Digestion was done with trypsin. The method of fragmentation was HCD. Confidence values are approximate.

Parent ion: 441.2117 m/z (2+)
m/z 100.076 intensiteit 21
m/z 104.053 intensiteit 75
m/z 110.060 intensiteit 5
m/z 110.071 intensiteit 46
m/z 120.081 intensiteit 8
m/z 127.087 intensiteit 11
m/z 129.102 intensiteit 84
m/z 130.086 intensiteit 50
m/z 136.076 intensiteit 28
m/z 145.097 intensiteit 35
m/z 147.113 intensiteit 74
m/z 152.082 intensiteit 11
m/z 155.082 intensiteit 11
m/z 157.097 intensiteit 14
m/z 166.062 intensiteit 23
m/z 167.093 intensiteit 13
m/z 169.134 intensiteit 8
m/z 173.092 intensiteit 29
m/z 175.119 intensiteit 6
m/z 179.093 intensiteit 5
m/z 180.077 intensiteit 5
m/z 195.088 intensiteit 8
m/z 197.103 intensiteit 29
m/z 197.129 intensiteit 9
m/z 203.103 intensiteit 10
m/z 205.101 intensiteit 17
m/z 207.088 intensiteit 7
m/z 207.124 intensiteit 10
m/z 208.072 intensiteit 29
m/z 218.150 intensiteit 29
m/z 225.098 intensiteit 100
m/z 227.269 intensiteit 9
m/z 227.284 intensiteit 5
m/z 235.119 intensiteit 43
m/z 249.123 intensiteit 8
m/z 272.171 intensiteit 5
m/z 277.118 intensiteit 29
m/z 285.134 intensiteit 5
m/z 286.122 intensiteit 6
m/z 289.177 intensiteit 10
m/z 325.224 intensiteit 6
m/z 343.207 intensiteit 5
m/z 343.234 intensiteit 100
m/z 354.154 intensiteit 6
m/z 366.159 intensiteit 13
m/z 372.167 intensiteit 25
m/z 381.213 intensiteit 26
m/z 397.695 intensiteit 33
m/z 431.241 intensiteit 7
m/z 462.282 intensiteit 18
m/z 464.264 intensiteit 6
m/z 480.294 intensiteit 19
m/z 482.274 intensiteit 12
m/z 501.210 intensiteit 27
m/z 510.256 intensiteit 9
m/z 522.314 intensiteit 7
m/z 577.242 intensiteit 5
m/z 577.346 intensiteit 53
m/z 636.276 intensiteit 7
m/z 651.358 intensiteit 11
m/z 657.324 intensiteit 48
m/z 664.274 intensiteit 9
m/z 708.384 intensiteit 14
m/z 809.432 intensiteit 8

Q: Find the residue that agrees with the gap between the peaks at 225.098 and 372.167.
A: The residue mass of phenylalanine (F) is 147.068, which matches the gap of 147.069.

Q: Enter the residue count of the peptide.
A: 7 amino acid residues.

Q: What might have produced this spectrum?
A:
#1 SHFEYAK (0.99)

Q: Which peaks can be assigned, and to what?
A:
225.098 → b2+
129.102 → y1-H2O+
147.113 → y1+
130.086 → y1-NH3+
657.324 → y5+
110.071 → imm. H
397.695 → y6++
218.150 → y2+
197.103 → a2+
136.076 → imm. Y
501.210 → b4+
381.213 → y3+
372.167 → b3+
510.256 → y4+
664.274 → b5+
120.081 → imm. F
207.088 → b2-H2O+
636.276 → a5+
354.154 → b3-H2O+
577.242 → internal HFEY